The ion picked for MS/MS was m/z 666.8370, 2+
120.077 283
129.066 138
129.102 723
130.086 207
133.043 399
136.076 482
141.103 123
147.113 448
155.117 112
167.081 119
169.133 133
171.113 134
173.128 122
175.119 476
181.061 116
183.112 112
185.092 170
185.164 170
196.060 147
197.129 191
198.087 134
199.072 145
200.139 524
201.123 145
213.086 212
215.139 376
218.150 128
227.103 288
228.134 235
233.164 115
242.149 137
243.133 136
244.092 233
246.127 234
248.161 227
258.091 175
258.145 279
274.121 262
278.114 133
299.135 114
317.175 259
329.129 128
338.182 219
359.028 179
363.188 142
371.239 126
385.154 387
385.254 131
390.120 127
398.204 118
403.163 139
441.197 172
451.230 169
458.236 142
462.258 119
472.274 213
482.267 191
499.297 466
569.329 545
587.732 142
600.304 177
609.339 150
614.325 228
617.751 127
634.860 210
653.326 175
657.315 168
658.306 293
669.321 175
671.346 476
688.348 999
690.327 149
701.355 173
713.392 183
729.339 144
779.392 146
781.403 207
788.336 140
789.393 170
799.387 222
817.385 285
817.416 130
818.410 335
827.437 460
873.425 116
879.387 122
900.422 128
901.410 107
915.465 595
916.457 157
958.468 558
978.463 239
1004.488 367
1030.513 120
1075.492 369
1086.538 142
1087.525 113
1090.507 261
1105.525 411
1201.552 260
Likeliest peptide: NLTSQVEDAVEK
Certainty: probable
Runners-up: none
Modifications: none
Calculated mass: 1331.6569 Da
Precursor error: +1.9 ppm
Explained intensity: 17%
Backbone bonds with an ion: 5 of 11
Neutral mass: 1331.659 Da
Residues whose order the peaks leave open: N1-L2, S4-Q5, E7-E11
Interpreted peaks:
147.113: y1
690.327: y6
789.393: y7
1004.488: y9
1105.525: y10
228.134: b2
129.102: y1-H2O
130.086: y1-NH3
258.145: y2-H2O
900.422: y8-NH3
1087.525: y10-H2O
398.204: b4-H2O
200.139: a2

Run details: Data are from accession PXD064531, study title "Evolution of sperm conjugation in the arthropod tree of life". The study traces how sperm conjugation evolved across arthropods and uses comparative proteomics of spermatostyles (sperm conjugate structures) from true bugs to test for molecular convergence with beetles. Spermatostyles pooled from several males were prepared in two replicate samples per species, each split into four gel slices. Sample details: organism: Cuerna striata; material: spermatostyles (pooled from several males); extract: SDS-PAGE gel slice, in-gel tryptic digest; fraction: gel slice 4. Protein digestion was performed with trypsin. Measurements were performed with Orbitrap Fusion Lumos as the instrument.